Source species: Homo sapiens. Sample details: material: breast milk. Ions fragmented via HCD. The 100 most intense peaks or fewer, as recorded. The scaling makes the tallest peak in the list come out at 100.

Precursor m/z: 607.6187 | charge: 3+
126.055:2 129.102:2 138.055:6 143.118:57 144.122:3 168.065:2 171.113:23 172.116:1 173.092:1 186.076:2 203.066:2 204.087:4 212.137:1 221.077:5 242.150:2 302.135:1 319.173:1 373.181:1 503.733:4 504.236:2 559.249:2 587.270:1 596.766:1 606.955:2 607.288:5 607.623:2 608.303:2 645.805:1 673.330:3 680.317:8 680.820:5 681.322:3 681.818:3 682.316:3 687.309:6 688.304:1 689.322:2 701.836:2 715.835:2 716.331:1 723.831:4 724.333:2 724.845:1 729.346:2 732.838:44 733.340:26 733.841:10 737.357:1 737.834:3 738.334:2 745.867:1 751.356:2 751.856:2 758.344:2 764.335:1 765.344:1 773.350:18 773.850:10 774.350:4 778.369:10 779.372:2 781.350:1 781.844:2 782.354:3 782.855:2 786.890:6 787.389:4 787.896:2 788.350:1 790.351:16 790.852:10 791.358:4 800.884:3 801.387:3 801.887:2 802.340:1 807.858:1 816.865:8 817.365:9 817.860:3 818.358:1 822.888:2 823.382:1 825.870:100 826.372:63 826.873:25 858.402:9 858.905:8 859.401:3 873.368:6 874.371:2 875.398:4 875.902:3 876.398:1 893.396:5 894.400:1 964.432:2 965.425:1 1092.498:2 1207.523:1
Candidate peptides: {"AVADTRDQADGSRASVDS": "almost certain"}
Modified residues: none | Molecular formula: C70H117N25O32 | Precursor error: +2.5 ppm | Source protein: Polymeric immunoglobulin receptor (PIGR, P01833) | Measured neutral mass: 1819.834 Da | Order taken from the database: G11-S15
Ion assignments: 221.077 is y2+; 778.369 is y8+; 893.396 is y9+; 964.432 is y10+; 1092.498 is y11+; 1207.523 is y12+; 682.316 is y13++; 732.838 is y14++; 790.351 is y15++; 825.870 is y16++; 875.398 is y17++; 171.113 is b2+; 242.150 is b3+; 729.346 is b7+; 751.356 is b15++; 800.884 is b16++; 858.402 is b17++; 203.066 is y2-H2O+; 302.135 is y3-H2O+; 723.831 is y14-H2O++; 781.350 is y15-H2O++; 781.844 is y15-NH3++; 816.865 is y16-H2O++; 817.365 is y16-NH3++; 143.118 is a2+; 373.181 is internal-DTR; 144.122 is a2+ iso1; 172.116 is b2+ iso1; 724.333 is y14-H2O++ iso1; 733.340 is y14++ iso1; 733.841 is y14++ iso2; 751.856 is b15++ iso1; 779.372 is y8+ iso1; 790.852 is y15++ iso1; 791.358 is y15++ iso2; 801.387 is b16++ iso1; 801.887 is b16++ iso2; 817.860 is y16-NH3++ iso1; 818.358 is y16-NH3++ iso2; 826.372 is y16++ iso1; 826.873 is y16++ iso2; 858.905 is b17++ iso1; 859.401 is b17++ iso2; 875.902 is y17++ iso1; 876.398 is y17++ iso2; 894.400 is y9+ iso1